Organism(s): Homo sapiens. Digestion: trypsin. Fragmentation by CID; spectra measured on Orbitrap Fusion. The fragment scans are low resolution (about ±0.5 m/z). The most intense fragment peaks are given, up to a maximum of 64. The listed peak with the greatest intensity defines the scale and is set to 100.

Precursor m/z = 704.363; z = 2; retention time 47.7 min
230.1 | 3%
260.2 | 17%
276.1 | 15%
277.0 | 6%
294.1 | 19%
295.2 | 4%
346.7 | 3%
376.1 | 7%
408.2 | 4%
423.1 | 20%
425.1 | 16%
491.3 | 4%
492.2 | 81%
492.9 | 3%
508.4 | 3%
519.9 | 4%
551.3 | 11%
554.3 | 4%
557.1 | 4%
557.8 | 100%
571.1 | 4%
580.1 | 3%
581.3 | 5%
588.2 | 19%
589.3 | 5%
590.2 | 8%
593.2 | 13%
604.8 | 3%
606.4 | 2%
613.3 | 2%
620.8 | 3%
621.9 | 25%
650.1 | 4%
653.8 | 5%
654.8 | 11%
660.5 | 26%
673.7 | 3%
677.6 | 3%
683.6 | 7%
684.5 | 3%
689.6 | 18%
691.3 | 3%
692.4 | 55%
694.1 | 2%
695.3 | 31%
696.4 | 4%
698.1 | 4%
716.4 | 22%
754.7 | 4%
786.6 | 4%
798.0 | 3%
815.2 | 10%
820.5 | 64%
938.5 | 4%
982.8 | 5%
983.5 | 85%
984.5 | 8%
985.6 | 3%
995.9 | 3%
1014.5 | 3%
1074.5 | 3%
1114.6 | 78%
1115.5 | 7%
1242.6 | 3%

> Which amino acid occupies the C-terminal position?
F = phenylalanine.

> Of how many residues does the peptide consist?
Its length is 9 residues.

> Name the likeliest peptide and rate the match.
  (+229.16)-SYLVQYMQF: 99%

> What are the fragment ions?
983.5: b6 | 1114.6: b7 | 820.5: b5 | 692.4: b4 | 695.3: parent-H2O++ | 716.4: y5 | 588.2: y4 | 294.1: y2 | 425.1: y3 | 276.1: y2-H2O | 593.2: b3 | 815.2: y6 | 984.5: b6 M+1 | 1115.5: b7 M+1 | 589.3: y4 M+1 | 571.1: y4-NH3 | 408.2: y3-NH3 | 1074.5: y8-NH3 | 1242.6: b8

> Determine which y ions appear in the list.
y2, y3, y4, y5 and y6.

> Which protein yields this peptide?
Regulator of nonsense transcripts 1 (UPF1, Q92900), residues 812 to 820.

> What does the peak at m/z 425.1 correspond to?
m/z 425.1 corresponds to y3, i.e. the last 3 residues (MQF), charge 1+.